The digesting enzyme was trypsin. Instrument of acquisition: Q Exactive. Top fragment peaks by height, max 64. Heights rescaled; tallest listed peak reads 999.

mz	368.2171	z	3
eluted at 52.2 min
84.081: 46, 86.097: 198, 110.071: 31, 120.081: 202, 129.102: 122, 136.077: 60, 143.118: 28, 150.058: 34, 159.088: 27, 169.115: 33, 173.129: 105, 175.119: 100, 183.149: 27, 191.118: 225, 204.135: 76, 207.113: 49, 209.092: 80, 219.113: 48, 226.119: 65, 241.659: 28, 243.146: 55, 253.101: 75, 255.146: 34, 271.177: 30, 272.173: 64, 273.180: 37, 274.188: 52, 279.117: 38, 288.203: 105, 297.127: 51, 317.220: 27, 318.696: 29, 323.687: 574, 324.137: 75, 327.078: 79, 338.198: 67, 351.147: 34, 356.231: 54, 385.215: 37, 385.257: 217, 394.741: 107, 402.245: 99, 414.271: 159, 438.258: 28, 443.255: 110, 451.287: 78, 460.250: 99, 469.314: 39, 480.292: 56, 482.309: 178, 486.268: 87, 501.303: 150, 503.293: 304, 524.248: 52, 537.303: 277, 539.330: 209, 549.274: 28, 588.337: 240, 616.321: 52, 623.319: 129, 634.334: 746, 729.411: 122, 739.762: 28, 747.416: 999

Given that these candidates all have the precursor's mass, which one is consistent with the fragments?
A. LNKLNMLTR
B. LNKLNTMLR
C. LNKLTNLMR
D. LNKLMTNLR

Option D: LNKLMTNLR. Matching b and y ions: 6 for A, 7 for B, 6 for C and 9 for D.

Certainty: 0.99
Marked peaks: {"747.42": "y6", "634.33": "y5", "503.29": "y4", "86.10": "L/I immonium", "729.41": "y6-H2O", "288.20": "y2", "175.12": "y1", "402.25": "y3", "486.27": "y4-NH3", "243.15": "y4-H2O 2+", "356.23": "b3", "616.32": "y5-H2O", "84.08": "K-NH3 immonium", "469.31": "b4", "385.22": "y3-NH3", "271.18": "y2-NH3", "438.26": "y7 2+"}